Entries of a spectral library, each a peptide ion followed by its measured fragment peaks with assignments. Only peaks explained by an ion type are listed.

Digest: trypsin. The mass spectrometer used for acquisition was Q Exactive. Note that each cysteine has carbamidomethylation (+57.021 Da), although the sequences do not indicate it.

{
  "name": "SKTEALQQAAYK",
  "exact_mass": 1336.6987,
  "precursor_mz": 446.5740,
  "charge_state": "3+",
  "data": [[102.0551,110,"Imm-E"],[129.1022,1000,"y_1-H2O"],[130.0860,274,"y_1-NH3"],[136.0753,849,"Imm-Y"],[147.1124,480,"y_1"],[183.0754,38,"internal EA-H2O"],[198.1232,38,"b_2-H2O"],[200.1025,88,"internal QA"],[201.0870,62,"internal EA"],[203.1021,96,"internal TE-CO"],[231.0970,211,"internal TE"],[271.1386,120,"internal QAA"],[284.1227,52,"internal TEA-H2O"],[292.1637,87,"y_2-H2O"],[299.1704,63,"b_3-H2O"],[302.1344,259,"internal TEA"],[310.1757,524,"y_2"],[381.2150,302,"y_3"],[428.2141,42,"b_4-H2O"],[452.2490,399,"y_4"],[499.2513,255,"b_5-H2O"],[517.2603,442,"b_5"],[563.2814,274,"y_5-NH3"],[580.3054,124,"y_5"],[612.3314,58,"b_6-H2O"],[630.3435,145,"b_6"],[691.3386,330,"y_6-NH3"],[708.3673,52,"y_6"]]
}
Est. probability: 99%